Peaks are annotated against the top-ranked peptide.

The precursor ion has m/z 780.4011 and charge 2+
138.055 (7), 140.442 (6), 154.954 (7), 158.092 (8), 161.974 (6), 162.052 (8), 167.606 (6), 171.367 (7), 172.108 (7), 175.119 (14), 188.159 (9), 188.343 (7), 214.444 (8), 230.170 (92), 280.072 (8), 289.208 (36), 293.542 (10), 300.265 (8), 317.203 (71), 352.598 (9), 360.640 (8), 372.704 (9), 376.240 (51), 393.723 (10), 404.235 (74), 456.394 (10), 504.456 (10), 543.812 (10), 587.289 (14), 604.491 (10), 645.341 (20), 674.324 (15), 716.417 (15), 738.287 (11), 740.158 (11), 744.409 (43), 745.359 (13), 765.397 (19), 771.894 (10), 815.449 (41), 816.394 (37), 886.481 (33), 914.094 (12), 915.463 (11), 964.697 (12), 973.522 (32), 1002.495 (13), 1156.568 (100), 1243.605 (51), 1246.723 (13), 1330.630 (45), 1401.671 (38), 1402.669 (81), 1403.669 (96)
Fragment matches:
mz,ion
175.119,y1 +R
587.289,y7
674.324,y8 +S
745.359,y9 +A
816.394,y10 +A
915.463,y11 +V
1002.495,y12 +S
1156.568,y14 +PG
1243.605,y15 +S
317.203,b1 +[+229.1629]-S
404.235,b2 +S
645.341,b5 +PGS
744.409,b6 +V
815.449,b7 +A
886.481,b8 +A
973.522,b9 +S
158.092,y1-NH3
289.208,a1
376.240,a2
716.417,a6
771.894,parent-NH3 2+
230.170,intact tag
Best hit: [+229.1629]-SSPGSVAASPSGGGGR
Assignment confidence: confident, 99%
Chemical formula: C60[13C]4H107N20[15N]O24; Calculated mass: 1558.7902 Da; Share of listed intensity explained: 61%; Bond coverage: 9 of 15; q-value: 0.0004; Protein: Oxysterol-binding protein-related protein 10 (OSBPL10, Q9BXB5); Location: 56-71; Species: Homo sapiens; Neutral mass: 1558.788 Da

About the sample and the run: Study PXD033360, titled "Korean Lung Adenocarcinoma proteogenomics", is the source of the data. The sample is from Homo sapiens. Conditions of this sample: material: lung tissue; clinical group: never-smoker lung adenocarcinoma without EGFR or ALK alteration; extract: tryptic peptides, high-pH reversed-phase fraction, global proteome; fraction: 24. Proteolysis: trypsin. Acquisition: HCD on Q Exactive.